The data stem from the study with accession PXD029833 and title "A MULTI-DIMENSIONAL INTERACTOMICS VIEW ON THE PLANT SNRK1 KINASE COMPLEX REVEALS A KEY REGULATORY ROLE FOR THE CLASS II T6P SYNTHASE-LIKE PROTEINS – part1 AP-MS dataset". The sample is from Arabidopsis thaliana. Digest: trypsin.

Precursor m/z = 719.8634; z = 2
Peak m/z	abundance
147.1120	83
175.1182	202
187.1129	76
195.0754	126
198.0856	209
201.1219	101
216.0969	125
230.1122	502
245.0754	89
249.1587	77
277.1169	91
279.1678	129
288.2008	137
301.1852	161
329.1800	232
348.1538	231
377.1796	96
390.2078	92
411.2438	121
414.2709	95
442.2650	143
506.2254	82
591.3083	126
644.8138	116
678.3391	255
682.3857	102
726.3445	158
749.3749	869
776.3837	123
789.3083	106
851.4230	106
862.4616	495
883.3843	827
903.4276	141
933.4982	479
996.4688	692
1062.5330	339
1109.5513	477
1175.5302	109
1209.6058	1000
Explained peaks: y1 at 175.1182, b2 at 230.1122, internal FE at 277.1169, y2 at 288.2008, internal FEA at 348.1538, b3 at 377.1796, b4 at 506.2254, y5 at 591.3083, y6 at 678.3391, y7 at 749.3749, y8 at 862.4616, y9 at 933.4982, y10 at 1062.5330, y11 at 1209.6058
Putative peptide: TQFEAIASSSEIR 0.99
PTMs: none | Precursor error: +1.6 ppm | Share of listed intensity explained: 50% | Backbone bonds with an ion: 9 of 12 | Measured neutral mass: 1437.712 Da | Order not fixed by the main ion series: T1-Q2, S9-E11